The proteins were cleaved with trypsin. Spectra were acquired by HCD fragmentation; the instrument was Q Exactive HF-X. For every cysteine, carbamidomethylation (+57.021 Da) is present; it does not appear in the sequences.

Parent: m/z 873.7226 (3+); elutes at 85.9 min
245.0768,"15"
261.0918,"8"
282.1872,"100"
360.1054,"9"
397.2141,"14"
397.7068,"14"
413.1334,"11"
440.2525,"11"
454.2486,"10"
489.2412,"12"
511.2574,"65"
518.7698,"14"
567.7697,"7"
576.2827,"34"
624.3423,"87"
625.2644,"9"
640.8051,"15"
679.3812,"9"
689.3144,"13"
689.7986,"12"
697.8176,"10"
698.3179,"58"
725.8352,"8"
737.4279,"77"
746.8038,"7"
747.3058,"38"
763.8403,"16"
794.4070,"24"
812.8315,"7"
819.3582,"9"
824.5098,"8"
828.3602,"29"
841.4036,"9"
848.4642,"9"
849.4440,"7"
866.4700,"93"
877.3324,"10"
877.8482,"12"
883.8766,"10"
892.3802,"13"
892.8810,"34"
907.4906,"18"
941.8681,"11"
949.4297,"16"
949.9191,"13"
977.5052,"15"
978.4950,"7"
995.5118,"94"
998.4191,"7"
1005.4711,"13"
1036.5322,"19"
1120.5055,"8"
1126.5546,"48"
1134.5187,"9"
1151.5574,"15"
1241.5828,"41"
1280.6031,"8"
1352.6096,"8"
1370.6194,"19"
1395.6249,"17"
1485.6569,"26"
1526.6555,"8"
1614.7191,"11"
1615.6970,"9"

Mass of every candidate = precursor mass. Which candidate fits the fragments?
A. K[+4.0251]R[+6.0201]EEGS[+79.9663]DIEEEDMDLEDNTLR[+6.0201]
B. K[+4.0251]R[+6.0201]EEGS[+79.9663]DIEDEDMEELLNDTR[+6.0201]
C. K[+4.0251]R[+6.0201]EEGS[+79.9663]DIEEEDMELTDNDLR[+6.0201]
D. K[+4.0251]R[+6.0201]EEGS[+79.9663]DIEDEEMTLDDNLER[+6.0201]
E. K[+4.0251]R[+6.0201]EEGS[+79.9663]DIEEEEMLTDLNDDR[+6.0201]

Candidate B.

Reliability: confident
Labelled peaks:
282.1872,y(2)+
995.5118,y(8)+
866.4700,y(7)+
624.3423,y(5)+
737.4279,y(6)+
511.2574,y(4)+
698.3179,b(12)-H3PO4++
1126.5546,y(9)+
1241.5828,y(10)+
747.3058,b(12)++
576.2827,b(10)-H3PO4++
892.8810,b(15)-H3PO4++
828.3602,b(14)-H3PO4++
1485.6569,y(12)+
794.4070,b(7)-H3PO4+
1370.6194,y(11)+
1036.5322,b(9)-H3PO4+
907.4906,b(8)-H3PO4+
1395.6249,b(12)-H3PO4+
763.8403,b(13)-H3PO4++
949.4297,b(16)-H3PO4++
1151.5574,b(10)-H3PO4+
245.0768,int(ED)
640.8051,b(11)-H3PO4++
977.5052,y(8)-H2O+
397.7068,b(7)-H3PO4++
518.7698,b(9)-H3PO4++
397.2141,y(3)+
1005.4711,b(8)+
892.3802,b(7)+
689.7986,b(11)++
941.8681,b(15)++
1614.7191,y(13)+
877.3324,b(14)++
454.2486,b(8)-H3PO4++
1134.5187,b(9)+
848.4642,y(7)-H2O+
625.2644,b(10)++
360.1054,int(DED)
679.3812,b(6)-H3PO4+
1352.6096,y(11)-H2O+
261.0918,int(ME)
1120.5055,b(19)-H3PO4++
1526.6555,b(13)-H3PO4+
1280.6031,b(11)-H3PO4+
978.4950,y(8)-NH3+
812.8315,b(13)++
849.4440,y(7)-NH3+
998.4191,b(16)++